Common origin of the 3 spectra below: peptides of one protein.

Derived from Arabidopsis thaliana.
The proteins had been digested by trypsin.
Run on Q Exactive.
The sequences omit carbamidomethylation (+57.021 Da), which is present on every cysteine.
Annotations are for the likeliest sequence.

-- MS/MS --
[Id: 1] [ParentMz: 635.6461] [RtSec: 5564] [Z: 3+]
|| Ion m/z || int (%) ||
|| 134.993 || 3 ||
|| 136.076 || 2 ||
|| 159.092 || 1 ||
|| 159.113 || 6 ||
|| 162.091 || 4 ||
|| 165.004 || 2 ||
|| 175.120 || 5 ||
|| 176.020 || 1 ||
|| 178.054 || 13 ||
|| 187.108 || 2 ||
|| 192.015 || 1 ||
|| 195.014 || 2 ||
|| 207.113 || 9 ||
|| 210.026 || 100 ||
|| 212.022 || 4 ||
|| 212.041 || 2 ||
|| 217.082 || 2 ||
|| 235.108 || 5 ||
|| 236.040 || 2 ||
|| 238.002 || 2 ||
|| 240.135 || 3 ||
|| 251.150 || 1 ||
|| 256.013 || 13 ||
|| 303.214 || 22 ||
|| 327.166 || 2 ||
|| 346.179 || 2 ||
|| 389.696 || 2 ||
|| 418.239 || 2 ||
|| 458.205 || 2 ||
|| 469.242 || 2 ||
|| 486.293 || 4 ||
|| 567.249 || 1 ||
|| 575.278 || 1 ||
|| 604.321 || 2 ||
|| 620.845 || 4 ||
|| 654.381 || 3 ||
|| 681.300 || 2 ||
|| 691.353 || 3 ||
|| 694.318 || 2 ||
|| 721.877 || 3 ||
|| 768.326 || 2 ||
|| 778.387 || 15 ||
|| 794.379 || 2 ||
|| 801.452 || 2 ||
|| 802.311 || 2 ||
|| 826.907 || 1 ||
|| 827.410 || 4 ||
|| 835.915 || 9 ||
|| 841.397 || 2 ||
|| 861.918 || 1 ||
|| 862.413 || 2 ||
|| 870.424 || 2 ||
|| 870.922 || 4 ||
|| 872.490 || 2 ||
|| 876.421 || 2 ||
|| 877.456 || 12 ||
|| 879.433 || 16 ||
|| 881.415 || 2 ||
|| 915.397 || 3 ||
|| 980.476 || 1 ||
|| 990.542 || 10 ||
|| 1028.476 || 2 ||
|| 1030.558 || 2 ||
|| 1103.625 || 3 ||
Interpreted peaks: 159.092 is imm W | 159.113 is internal-VS-CO | 175.120 is y1 | 187.108 is internal-VS | 207.113 is a2 | 235.108 is b2 | 251.150 is internal-HL | 303.214 is y2 | 346.179 is y5++ | 389.696 is y6++ | 418.239 is y3 | 458.205 is b8++ | 604.321 is y4 | 620.845 is y10++ | 691.353 is y5 | 721.877 is y12++ | 778.387 is y6 | 802.311 is b7 | 826.907 is y14-H2O++ | 827.410 is y14-NH3++ | 835.915 is y14++ | 870.424 is y15-H2O++ | 870.922 is y15-NH3++ | 877.456 is y7 | 879.433 is y15++ | 915.397 is b8 | 990.542 is y8 | 1028.476 is b9 | 1103.625 is y9
Peptide: FSNNSDHLLVSSWDKR - 99%

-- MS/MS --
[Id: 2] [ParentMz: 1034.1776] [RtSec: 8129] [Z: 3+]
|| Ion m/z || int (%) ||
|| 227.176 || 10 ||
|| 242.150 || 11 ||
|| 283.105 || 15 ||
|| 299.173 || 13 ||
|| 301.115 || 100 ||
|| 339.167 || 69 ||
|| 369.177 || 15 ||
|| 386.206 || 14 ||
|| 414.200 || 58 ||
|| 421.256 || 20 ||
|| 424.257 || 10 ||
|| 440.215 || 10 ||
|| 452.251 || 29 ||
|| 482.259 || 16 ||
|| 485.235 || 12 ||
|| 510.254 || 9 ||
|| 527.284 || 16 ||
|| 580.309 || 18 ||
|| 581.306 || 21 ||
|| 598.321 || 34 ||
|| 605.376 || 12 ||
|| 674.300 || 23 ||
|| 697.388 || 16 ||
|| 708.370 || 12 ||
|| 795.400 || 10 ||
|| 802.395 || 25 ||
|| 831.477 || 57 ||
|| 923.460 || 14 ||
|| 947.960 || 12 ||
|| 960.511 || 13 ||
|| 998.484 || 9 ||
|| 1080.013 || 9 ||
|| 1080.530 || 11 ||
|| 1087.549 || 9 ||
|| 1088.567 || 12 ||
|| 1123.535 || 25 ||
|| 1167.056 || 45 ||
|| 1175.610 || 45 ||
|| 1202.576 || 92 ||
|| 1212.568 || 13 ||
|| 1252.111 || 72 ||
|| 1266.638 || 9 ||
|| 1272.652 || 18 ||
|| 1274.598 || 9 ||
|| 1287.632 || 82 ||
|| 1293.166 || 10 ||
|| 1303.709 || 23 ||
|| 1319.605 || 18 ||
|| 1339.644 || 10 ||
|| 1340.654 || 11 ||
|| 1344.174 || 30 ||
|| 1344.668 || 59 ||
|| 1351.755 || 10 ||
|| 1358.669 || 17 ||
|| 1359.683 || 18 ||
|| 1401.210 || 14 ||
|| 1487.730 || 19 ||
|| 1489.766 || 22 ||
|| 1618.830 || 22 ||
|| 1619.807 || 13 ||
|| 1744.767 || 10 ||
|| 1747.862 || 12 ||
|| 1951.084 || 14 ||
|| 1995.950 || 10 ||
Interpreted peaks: 227.176 is internal-LL | 242.150 is internal-QL | 283.105 is b3-H2O | 299.173 is internal-GQL | 301.115 is b3 | 386.206 is a4 | 414.200 is b4 | 421.256 is y3 | 510.254 is b5-NH3 | 527.284 is b5 | 580.309 is b6-H2O | 598.321 is b6 | 605.376 is y5 | 697.388 is b7 | 708.370 is y12-NH3++ | 831.477 is y7 | 947.960 is y16++ | 960.511 is y8 | 998.484 is y17++ | 1080.013 is y18++ | 1087.549 is b11-H2O | 1088.567 is y9 | 1123.535 is y19++ | 1167.056 is y20++ | 1175.610 is y10 | 1202.576 is y21++ | 1252.111 is y22++ | 1287.632 is y23++ | 1303.709 is y11 | 1340.654 is b25++ | 1344.174 is y24++ | 1344.668 is y24++ isotope | 1489.766 is y13 | 1618.830 is y14 | 1747.862 is y15 | 1995.950 is y17
Peptide: DGQLLAVASSYTFEEGEKSQEPEAIFVR - 99%

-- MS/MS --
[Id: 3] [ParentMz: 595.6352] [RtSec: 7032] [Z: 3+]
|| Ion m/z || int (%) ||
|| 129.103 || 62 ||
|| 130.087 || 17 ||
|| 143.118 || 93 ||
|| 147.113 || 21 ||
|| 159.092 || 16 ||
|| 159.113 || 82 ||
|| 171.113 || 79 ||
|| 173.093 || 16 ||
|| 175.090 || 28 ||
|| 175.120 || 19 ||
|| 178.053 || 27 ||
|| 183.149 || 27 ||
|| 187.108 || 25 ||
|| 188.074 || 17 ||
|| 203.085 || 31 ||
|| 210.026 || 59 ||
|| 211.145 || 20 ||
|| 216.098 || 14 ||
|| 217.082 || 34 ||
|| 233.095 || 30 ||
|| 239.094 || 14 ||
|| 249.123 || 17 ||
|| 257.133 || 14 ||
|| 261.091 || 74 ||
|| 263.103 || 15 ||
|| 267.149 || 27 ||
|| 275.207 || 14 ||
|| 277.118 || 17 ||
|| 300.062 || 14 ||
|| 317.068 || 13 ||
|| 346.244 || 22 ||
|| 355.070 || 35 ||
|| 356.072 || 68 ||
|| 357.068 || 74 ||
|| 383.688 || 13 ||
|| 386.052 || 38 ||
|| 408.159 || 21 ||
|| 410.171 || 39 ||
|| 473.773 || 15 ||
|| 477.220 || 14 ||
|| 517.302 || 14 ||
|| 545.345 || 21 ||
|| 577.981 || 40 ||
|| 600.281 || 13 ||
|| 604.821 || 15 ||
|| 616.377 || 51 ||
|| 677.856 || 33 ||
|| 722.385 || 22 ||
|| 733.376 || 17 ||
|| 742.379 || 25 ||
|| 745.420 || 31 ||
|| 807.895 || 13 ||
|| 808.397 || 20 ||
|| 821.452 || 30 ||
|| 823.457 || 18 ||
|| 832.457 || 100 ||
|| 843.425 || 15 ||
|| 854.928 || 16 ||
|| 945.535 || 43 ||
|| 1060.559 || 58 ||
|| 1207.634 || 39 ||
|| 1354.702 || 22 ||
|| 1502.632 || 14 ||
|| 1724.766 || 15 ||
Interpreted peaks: 129.103 is y1-H2O | 130.087 is y1-NH3 | 143.118 is a2 | 147.113 is y1 | 171.113 is b2 | 275.207 is y2 | 346.244 is y3 | 408.159 is internal-MEF | 410.171 is internal-FFD | 545.345 is y5 | 616.377 is y6 | 677.856 is y12++ | 733.376 is y13-H2O++ | 742.379 is y13++ | 745.420 is y7 | 807.895 is y14++ | 808.397 is y14++ isotope | 832.457 is y8 | 843.425 is y15++ | 945.535 is y9 | 1060.559 is y10 | 1207.634 is y11 | 1354.702 is y12
Peptide: VAMEFFDLSEAAQAKK - 99%

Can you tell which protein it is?
Mitotic checkpoint protein BUB3.1 (BUB3.1, Q9LJN8).

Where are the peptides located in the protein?
FSNNSDHLLVSSWDKR (25-40), VAMEFFDLSEAAQAKK (210-225), DGQLLAVASSYTFEEGEKSQEPEAIFVR (294-321).

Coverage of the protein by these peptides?
18%, that is 60 of 340 residues.